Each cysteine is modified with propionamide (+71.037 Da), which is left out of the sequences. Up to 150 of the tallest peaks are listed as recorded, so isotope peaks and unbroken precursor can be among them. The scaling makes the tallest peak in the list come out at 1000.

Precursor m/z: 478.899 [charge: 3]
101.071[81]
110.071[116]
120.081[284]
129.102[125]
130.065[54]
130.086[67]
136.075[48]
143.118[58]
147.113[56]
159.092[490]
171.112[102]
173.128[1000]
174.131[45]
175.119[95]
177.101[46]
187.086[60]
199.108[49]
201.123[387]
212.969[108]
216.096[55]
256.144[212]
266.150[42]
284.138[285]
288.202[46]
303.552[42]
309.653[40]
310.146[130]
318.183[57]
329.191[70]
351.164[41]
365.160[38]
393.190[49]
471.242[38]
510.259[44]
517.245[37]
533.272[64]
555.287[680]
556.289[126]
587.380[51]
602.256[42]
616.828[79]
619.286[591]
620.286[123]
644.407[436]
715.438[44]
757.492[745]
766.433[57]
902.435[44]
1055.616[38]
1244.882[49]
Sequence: LGFSQPWPEAM[+15.9949]R
Confidence: very strong, 99%
Elemental formula: C65H95N17O18S; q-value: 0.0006; Protein: Angiotensin-converting enzyme (ACE, P12820); Order not fixed by the main ion series: L1-G2, S4-Q5, P6-W7, P8-E9, A10-M11
Peak assignments:
ion	m/z
y_1 +R	175.119
y_3 +AM[+15.9949]	393.190
y_5 +PE	619.286
y_5^2	310.146
b_2 +LG	171.112
b_3 +F	318.183
b_5 +SQ	533.272
y_3-CH4SO	329.191
y_5-CH4SO	555.287
y_5-NH3	602.256
a_2	143.118
imm(Q)	101.071
imm(F)	120.081
imm(W)	159.092
y_5-CH4SO isotope	556.289
y_5 isotope	620.286

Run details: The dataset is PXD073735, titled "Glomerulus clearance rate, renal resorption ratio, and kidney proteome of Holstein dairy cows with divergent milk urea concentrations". Sample organism: Bos taurus. The sample: strain: German Holstein; material: kidney cortex and medulla; medium: total mixed ration, 15% crude protein. The proteins were cleaved with trypsin. Spectra were acquired on Q Exactive HF.